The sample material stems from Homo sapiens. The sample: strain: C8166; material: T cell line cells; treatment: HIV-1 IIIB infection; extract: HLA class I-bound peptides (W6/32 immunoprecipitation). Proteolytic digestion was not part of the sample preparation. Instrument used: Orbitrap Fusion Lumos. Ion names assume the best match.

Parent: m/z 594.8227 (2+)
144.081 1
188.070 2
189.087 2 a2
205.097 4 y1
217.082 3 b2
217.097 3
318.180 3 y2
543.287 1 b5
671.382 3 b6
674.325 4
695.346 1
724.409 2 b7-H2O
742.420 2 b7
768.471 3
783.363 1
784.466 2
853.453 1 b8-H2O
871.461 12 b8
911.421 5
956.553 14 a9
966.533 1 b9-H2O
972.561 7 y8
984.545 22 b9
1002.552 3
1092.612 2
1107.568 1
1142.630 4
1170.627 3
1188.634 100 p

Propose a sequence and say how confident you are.
SEARVKAELW
Probability: 0.99